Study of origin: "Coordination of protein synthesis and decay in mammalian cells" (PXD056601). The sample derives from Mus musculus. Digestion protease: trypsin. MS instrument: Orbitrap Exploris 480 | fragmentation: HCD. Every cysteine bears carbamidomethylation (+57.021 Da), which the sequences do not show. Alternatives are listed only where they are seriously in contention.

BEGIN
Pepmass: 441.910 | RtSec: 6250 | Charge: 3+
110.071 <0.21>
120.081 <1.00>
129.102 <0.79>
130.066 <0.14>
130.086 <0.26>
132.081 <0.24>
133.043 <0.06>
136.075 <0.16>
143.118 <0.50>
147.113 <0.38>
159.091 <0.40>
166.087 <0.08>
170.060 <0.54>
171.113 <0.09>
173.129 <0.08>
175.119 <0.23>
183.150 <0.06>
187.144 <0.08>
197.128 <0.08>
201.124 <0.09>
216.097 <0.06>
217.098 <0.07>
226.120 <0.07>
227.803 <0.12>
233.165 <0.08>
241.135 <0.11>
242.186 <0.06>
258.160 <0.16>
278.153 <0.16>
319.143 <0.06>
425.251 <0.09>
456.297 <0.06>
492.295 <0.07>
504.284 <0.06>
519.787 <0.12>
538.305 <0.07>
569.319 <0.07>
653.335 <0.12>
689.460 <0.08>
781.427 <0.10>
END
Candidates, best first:
1. WVSGIKDFLMK [secure]
Modified residues: none | Intensity explained: 51% | Bonds covered: 7 of 10 | From protein: Utrophin (Utrn, E9Q6R7) | Taxon: Mus musculus | Order taken from the database: S3-I5, F8-L9
Assignments: 120.081 imm F | 129.102 y1-18 | 130.086 y1-17 | 147.113 y1 | 159.091 imm W | 258.160 a2 | 278.153 y2 | 504.284 int. IKDF | 519.787 y9^2+ | 538.305 y4 | 569.319 y10^2+ | 653.335 y5 | 781.427 y6